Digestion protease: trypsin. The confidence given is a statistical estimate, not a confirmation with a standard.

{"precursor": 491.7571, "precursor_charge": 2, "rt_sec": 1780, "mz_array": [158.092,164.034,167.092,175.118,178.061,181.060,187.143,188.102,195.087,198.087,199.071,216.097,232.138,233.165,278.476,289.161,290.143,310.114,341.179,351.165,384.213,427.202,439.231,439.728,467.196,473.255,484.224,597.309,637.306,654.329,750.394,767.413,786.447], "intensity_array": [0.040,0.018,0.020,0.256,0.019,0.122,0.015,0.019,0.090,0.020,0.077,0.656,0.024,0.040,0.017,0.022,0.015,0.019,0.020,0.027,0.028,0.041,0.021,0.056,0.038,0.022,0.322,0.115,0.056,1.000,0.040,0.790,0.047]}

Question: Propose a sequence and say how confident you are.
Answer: SQIGLGHDR
Certainty: 99%

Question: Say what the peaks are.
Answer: y1-NH3 = 158.092 | internal-GH-CO = 167.092 | y1 = 175.118 | a2 = 188.102 | internal-GH = 195.087 | b2-H2O = 198.087 | b2-NH3 = 199.071 | b2 = 216.097 | y2 = 290.143 | internal-GHD = 310.114 | y7^2+ = 384.213 | y3 = 427.202 | y8-H2O^2+ = 439.231 | y8-NH3^2+ = 439.728 | y4-NH3 = 467.196 | y4 = 484.224 | y5 = 597.309 | y6-NH3 = 637.306 | y6 = 654.329 | y7-NH3 = 750.394 | y7 = 767.413

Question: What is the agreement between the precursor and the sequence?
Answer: Theoretical m/z = 491.7569, thus error = +0.5 ppm.

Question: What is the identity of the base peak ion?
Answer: Ion y6 is the peak at m/z 654.329: the last 6 residues (GLGHDR), charge 1+.

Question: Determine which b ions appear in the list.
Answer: b2.

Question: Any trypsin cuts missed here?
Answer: There are none.